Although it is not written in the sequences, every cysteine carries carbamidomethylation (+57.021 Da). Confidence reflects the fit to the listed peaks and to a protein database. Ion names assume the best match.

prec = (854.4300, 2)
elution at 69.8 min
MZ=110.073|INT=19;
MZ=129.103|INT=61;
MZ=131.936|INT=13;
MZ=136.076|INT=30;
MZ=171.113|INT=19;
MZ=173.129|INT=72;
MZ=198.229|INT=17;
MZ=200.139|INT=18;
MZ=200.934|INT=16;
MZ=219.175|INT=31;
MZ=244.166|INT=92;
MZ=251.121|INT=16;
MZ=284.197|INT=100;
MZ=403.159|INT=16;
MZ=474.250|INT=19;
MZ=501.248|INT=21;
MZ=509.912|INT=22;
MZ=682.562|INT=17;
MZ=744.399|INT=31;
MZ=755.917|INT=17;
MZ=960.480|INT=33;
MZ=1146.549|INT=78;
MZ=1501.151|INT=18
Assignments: 129.103 y1-H2O, 171.113 b2, 244.166 y2, 284.197 b3, 403.159 int. WTD, 501.248 int. WGKE, 744.399 y6, 960.480 y8, 1146.549 y9
Candidates:
* LGLMFWTDWGKEPK (confidence 90%)
PTMs: none | Molecular formula: C82H118N18O20S | Theoretical neutral mass: 1706.8490 Da | Precursor mass error: -2.1 ppm | Bonds covered: 6 of 13 | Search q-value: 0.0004 | Protein: Low-density lipoprotein receptor-related protein 2 (LRP2, P98164) | Protein's organism: Homo sapiens | Observed mass: 1706.845 Da

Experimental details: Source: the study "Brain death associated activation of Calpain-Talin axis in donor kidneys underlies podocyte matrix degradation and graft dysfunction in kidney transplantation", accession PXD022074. Sample: Homo sapiens. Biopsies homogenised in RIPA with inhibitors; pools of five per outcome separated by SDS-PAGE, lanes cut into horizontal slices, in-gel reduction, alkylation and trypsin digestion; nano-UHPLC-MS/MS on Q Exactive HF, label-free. Experimental condition: run type: fraction series; material: kidney cortex biopsy, pooled; fraction: gel slice 01. For digestion, trypsin was used. The mass spectrometer used for acquisition was Q Exactive HF.